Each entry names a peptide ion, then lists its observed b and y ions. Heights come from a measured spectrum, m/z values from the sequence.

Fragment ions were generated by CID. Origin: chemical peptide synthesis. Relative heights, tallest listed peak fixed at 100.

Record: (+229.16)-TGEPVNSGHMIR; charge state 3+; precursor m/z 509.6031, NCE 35
ion 175.12: 15 "y1"
ion 278.65: 10 "y4^2"
ion 288.20: 6 "y2"
ion 331.22: 3 "b1"
ion 350.68: 12 "y6^2"
ion 388.24: 8 "b2"
ion 407.70: 37 "y7^2"
ion 419.24: 18 "y3"
ion 505.76: 1 "y9^2"
ion 517.28: 100 "b3"
ion 554.78: 13 "b9^2"
ion 556.30: 17 "y4"
ion 570.28: 1 "y10^2"
ion 598.80: 3 "y11^2"
ion 613.32: 24 "y5"
ion 614.33: 23 "b4"
ion 620.30: 13 "b10^2"
ion 676.85: 19 "b11^2"
ion 700.36: 34 "y6"
ion 713.40: 36 "b5"
ion 814.40: 57 "y7"
ion 827.45: 6 "b6"
ion 913.47: 2 "y8"
ion 914.48: 2 "b7"
ion 971.50: 3 "b8"

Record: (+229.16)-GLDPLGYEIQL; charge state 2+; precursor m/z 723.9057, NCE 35
ion 260.16: 23 "y2"
ion 373.24: 13 "y3"
ion 400.28: 4 "b2"
ion 502.29: 32 "y4"
ion 515.30: 30 "b3"
ion 612.36: 4 "b4"
ion 665.35: 6 "y5"
ion 782.46: 13 "b6"
ion 932.51: 11 "y8"
ion 945.52: 100 "b7"
ion 1047.54: 2 "y9"
ion 1074.57: 72 "b8"
ion 1160.62: 2 "y10"
ion 1187.65: 85 "b9"

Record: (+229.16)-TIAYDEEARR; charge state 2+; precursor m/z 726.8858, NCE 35
ion 330.67: 2 "y5^2"
ion 331.22: 8 "b1"
ion 388.19: 2 "y6^2"
ion 402.26: 10 "y3"
ion 444.30: 13 "b2"
ion 469.72: 2 "y7^2"
ion 515.34: 9 "b3"
ion 531.30: 12 "y4"
ion 561.78: 5 "y9^2"
ion 639.83: 34 "b9^2"
ion 660.34: 63 "y5"
ion 678.40: 21 "b4"
ion 775.37: 5 "y6"
ion 793.43: 100 "b5"
ion 922.47: 19 "b6"
ion 938.43: 2 "y7"
ion 1009.47: 18 "y8"
ion 1051.51: 20 "b7"
ion 1122.55: 9 "y9"
ion 1278.65: 74 "b9"

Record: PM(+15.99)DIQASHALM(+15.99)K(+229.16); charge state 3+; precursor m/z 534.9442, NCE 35
ion 245.10: 9 "b2"
ion 262.16: 4 "y2^2"
ion 318.70: 5 "y3^2"
ion 354.22: 5 "y4^2"
ion 360.12: 9 "b3"
ion 376.28: 23 "y1"
ion 422.75: 16 "y5^2"
ion 448.70: 36 "b8^2"
ion 466.27: 12 "y6^2"
ion 473.21: 11 "b4"
ion 484.22: 70 "b9^2"
ion 501.78: 21 "y7^2"
ion 523.31: 46 "y2"
ion 540.76: 5 "b10^2"
ion 565.81: 18 "y8^2"
ion 601.27: 5 "b5"
ion 614.28: 7 "b11^2"
ion 622.36: 27 "y9^2"
ion 636.40: 39 "y3"
ion 672.30: 9 "b6"
ion 679.87: 100 "y10^2"
ion 707.43: 23 "y4"
ion 753.39: 34 "y11^2"
ion 759.33: 9 "b7"
ion 844.49: 2 "y5"
ion 896.39: 5 "b8"

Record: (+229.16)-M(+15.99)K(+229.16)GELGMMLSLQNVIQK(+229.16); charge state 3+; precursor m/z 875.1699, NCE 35
ion 358.75: 8 "y4^2"
ion 376.28: 81 "y1"
ion 377.21: 25 "b1"
ion 415.77: 3 "y5^2"
ion 460.77: 8 "b4^2"
ion 504.33: 50 "y2"
ion 517.31: 14 "b5^2"
ion 536.34: 3 "y7^2"
ion 545.82: 8 "b6^2"
ion 579.86: 6 "y8^2"
ion 611.34: 22 "b7^2"
ion 617.42: 100 "y3"
ion 636.40: 3 "y9^2"
ion 676.86: 47 "b8^2"
ion 701.92: 33 "y10^2"
ion 716.49: 47 "y4"
ion 733.40: 61 "b9^2"
ion 734.46: 36 "b2"
ion 767.44: 42 "y11^2"
ion 776.92: 53 "b10^2"
ion 791.48: 11 "b3"
ion 795.95: 14 "y12^2"
ion 830.53: 94 "y5"
ion 833.46: 53 "b11^2"
ion 852.49: 31 "y13^2"
ion 897.49: 61 "b12^2"
ion 917.01: 6 "y14^2"
ion 920.53: 6 "b4"
ion 945.52: 14 "y15^2"
ion 954.51: 83 "b13^2"
ion 958.59: 53 "y6"
ion 1004.05: 97 "b14^2"
ion 1033.61: 36 "b5"
ion 1060.59: 64 "b15^2"
ion 1071.67: 22 "y7"
ion 1090.63: 6 "b6"
ion 1124.15: 11 "y16^2"
ion 1124.62: 61 "b16^2"
ion 1158.70: 33 "y8"
ion 1221.67: 8 "b7"
ion 1271.79: 8 "y9"
ion 1352.71: 3 "b8"
ion 1465.80: 6 "b9"
ion 1552.83: 3 "b10"
ion 1590.89: 14 "y12"

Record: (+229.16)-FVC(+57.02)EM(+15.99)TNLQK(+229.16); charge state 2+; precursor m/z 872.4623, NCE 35
ion 376.28: 79 "y1"
ion 377.24: 63 "b1"
ion 476.31: 72 "b2"
ion 490.28: 9 "y6^2"
ion 504.33: 44 "y2"
ion 617.42: 29 "y3"
ion 636.34: 29 "b3"
ion 684.35: 4 "y9^2"
ion 731.46: 49 "y4"
ion 765.38: 63 "b4"
ion 832.51: 100 "y5"
ion 912.42: 11 "b5"
ion 979.54: 27 "y6"
ion 1013.46: 15 "b6"
ion 1108.59: 20 "y7"
ion 1127.51: 21 "b7"
ion 1240.59: 32 "b8"
ion 1268.62: 52 "y8"
ion 1367.69: 50 "y9"
ion 1368.65: 75 "b9"

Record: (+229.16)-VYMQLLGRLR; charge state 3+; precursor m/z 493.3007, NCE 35
ion 175.12: 19 "y1"
ion 251.17: 3 "y4^2"
ion 288.20: 8 "y2"
ion 307.71: 13 "y5^2"
ion 329.24: 44 "b1"
ion 364.25: 11 "y6^2"
ion 428.28: 8 "y7^2"
ion 444.30: 3 "y3"
ion 501.33: 25 "y4"
ion 575.33: 37 "y9^2"
ion 595.85: 100 "b8^2"
ion 614.41: 28 "y5"
ion 623.34: 51 "b3"
ion 652.39: 51 "b9^2"
ion 727.49: 9 "y6"
ion 751.40: 64 "b4"
ion 855.55: 1 "y7"
ion 864.49: 25 "b5"
ion 977.57: 2 "b6"
ion 1034.59: 1 "b7"

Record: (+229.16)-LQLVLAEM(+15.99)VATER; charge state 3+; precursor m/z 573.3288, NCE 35
ion 175.12: 19 "y1"
ion 288.16: 5 "y5^2"
ion 304.16: 19 "y2"
ion 343.25: 28 "b1"
ion 361.68: 5 "y6^2"
ion 405.21: 100 "y3"
ion 426.20: 16 "y7^2"
ion 461.72: 23 "y8^2"
ion 471.31: 9 "b2"
ion 476.25: 58 "y4"
ion 518.26: 28 "y9^2"
ion 584.40: 14 "b3"
ion 624.34: 7 "y11^2"
ion 683.47: 58 "b4"
ion 688.37: 16 "y12^2"
ion 722.35: 21 "y6"
ion 796.55: 35 "b5"
ion 851.39: 16 "y7"
ion 867.59: 19 "b6"
ion 922.43: 12 "y8"
ion 996.63: 7 "b7"
ion 1035.51: 7 "y9"

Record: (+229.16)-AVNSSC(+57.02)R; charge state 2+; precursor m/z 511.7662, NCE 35
ion 175.12: 39 "y1"
ion 255.11: 3 "y4^2"
ion 301.21: 58 "b1"
ion 312.13: 3 "y5^2"
ion 335.15: 23 "y2"
ion 400.28: 48 "b2"
ion 422.18: 20 "y3"
ion 514.32: 9 "b3"
ion 601.35: 43 "b4"
ion 623.26: 39 "y5"
ion 688.38: 100 "b5"
ion 722.33: 67 "y6"
ion 848.41: 74 "b6"

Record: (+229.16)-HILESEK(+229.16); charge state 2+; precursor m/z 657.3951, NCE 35
ion 367.23: 58 "b1"
ion 376.28: 35 "y1"
ion 480.31: 61 "b2"
ion 505.32: 10 "y2"
ion 592.35: 63 "y3"
ion 593.40: 47 "b3"
ion 721.39: 46 "y4"
ion 722.44: 51 "b4"
ion 809.47: 7 "b5"
ion 834.48: 100 "y5"
ion 938.51: 17 "b6"
ion 947.56: 67 "y6"

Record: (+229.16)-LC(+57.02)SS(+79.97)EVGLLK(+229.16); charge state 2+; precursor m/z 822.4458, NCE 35
ion 343.25: 10 "b1"
ion 376.28: 31 "y1"
ion 489.36: 17 "y2"
ion 503.28: 10 "b2"
ion 590.32: 9 "b3"
ion 602.44: 9 "y3"
ion 659.47: 67 "y4"
ion 757.32: 6 "b4"
ion 758.53: 100 "y5"
ion 886.36: 5 "b5"
ion 887.58: 37 "y6"
ion 985.43: 21 "b6"
ion 1042.45: 6 "b7"
ion 1054.57: 3 "y7"
ion 1141.61: 3 "y8"
ion 1155.53: 9 "b8"
ion 1268.62: 15 "b9"
ion 1301.64: 2 "y9"